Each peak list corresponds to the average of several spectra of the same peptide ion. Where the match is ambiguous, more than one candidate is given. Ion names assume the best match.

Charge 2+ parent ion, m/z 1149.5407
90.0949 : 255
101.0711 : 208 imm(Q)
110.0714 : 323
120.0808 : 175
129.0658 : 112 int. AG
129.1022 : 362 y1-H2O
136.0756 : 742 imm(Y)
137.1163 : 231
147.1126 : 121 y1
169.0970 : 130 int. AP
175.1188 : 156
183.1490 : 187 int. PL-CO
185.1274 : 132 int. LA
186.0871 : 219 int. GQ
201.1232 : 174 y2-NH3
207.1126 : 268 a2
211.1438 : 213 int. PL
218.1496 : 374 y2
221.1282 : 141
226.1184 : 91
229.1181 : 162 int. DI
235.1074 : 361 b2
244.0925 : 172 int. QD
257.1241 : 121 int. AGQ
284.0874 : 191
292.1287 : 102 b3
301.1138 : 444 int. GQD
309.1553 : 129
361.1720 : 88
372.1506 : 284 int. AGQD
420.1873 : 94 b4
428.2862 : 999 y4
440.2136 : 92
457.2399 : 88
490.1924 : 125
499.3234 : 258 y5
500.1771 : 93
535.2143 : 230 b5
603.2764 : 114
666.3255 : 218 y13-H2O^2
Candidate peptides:
#1 YAGQDIVSN[Deamidated]ASCTTNC[Carbamidomethyl]LAPLAK (0.55)
#2 YAGQDIVSNASCTTN[Deamidated]C[Carbamidomethyl]LAPLAK (0.35)
The site of the modification is ambiguous.
Protein: Glyceraldehyde-3-phosphate dehydrogenase A (gapA, P0A9B2)

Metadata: Sample from Escherichia coli. The fragmentation method was HCD.